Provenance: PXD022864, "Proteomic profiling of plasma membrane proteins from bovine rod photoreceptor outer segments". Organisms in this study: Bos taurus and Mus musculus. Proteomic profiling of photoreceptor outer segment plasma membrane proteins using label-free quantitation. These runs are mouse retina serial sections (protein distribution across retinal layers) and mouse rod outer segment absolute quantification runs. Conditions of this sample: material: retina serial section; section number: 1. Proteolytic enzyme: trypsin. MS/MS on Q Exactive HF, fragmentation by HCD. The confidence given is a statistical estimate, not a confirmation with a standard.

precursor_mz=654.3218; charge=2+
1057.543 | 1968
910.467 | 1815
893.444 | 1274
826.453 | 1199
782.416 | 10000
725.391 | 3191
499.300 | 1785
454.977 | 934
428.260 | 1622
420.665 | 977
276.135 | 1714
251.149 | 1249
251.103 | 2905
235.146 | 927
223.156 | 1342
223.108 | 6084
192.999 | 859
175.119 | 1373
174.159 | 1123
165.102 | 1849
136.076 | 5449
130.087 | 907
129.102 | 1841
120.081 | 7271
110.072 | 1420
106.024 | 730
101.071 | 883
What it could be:
#1 SYFQGPEAGPVR | near certain, 99%
Mods: none; Molecular formula: C59H86N16O18; Calculated mass: 1306.6306 Da; Protein: Retinol-binding protein 3 (Rbp3, P49194); Protein positions: 492-503; Taxon: Mus musculus; Observed mass: 1306.629 Da; Cleavage: one end was not made by the enzyme; Residues the ladder does not order: S1-Y2, P6-E7, G9-V11
What each peak is: y1 = 175.119; y4 = 428.260; y5 = 499.300; y7 = 725.391; y8 = 782.416; y9 = 910.467; y10 = 1057.543; b2 = 251.103; y9-NH3 = 893.444; a2 = 223.108; int(FQ) = 276.135; Imm-Q = 101.071; Imm-F = 120.081; Imm-Y = 136.076